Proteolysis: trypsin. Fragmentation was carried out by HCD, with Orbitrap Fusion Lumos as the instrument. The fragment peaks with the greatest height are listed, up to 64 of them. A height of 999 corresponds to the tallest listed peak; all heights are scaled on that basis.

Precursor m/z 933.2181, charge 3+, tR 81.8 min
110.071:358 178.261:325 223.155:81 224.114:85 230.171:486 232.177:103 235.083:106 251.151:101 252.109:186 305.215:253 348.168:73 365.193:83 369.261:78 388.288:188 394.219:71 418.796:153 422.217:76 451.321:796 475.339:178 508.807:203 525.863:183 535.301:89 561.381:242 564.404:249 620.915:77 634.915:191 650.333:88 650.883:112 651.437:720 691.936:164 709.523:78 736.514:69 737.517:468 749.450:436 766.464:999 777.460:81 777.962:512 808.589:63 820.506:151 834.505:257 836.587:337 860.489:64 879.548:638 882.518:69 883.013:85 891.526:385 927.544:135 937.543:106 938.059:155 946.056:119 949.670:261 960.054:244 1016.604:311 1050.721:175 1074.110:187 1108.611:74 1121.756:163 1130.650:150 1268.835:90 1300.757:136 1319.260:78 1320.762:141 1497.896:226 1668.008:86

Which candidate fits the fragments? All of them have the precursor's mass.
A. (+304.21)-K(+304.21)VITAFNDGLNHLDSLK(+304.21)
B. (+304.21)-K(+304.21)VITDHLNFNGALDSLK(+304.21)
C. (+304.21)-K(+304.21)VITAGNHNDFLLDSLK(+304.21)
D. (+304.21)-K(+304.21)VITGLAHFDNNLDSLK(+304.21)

A = (+304.21)-K(+304.21)VITAFNDGLNHLDSLK(+304.21).

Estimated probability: 0.99
Peaks accounted for: [(766.46, "y4"), (451.32, "y1"), (651.44, "y3"), (879.55, "y5"), (777.96, "b9^2"), (737.52, "b1"), (749.45, "b8^2"), (891.53, "b11^2"), (110.07, "imm(H)"), (836.59, "b2"), (1016.60, "y6"), (949.67, "b3"), (834.51, "b10^2"), (305.22, "tag ion"), (564.40, "y2"), (960.05, "b12^2"), (561.38, "b5^2"), (1497.90, "b8"), (508.81, "y6^2"), (634.92, "b6^2"), (1074.11, "b14^2"), (252.11, "int. NH"), (525.86, "b4^2"), (475.34, "b3^2"), (1050.72, "b4"), (691.94, "b7^2"), (1121.76, "b5"), (418.80, "b2^2"), (1130.65, "y7"), (1300.76, "y9"), (927.54, "prec-NH3^3"), (650.88, "y9^2"), (251.15, "int. HL"), (1268.84, "b6"), (1668.01, "b10"), (883.01, "b11-NH3^2"), (224.11, "int. NH-CO"), (365.19, "int. LNH"), (223.16, "int. HL-CO"), (709.52, "a1"), (369.26, "b1^2"), (422.22, "int. GLNH"), (1108.61, "b15-H2O^2"), (882.52, "b11-H2O^2"), (808.59, "a2")]